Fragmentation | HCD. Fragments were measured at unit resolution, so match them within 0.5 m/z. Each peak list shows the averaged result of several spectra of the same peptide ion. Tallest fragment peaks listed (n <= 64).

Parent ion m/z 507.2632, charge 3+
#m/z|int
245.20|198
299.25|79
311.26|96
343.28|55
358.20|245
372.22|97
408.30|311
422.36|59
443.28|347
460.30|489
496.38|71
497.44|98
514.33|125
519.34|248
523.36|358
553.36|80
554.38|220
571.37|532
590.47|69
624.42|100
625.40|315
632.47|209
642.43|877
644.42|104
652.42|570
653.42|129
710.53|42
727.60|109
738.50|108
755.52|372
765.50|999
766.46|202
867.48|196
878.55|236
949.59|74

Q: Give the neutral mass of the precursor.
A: 1518.768 Da, found by subtracting 1.00728 from the m/z and multiplying the difference by 3.

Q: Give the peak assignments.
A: y3 408.30, b4 443.28, y4 523.36, b5-18 553.36, b5-17 554.38, b5 571.37, b6-18 624.42, b6 642.43, y5 652.42, y5 M+1 653.42, b7-17 738.50, b7 755.52, y6 765.50, y6 M+1 766.46, y7 878.55, y8 949.59

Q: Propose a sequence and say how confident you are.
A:
1. KADQQAILEDFNK (0.99)

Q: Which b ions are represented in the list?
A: b4, b5, b6 and b7.

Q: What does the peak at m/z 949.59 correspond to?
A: The ion observed at m/z 949.59 is y8. It represents the last 8 residues (AILEDFNK), charge 1+.

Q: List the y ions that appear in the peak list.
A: y3, y4, y5, y6, y7 and y8.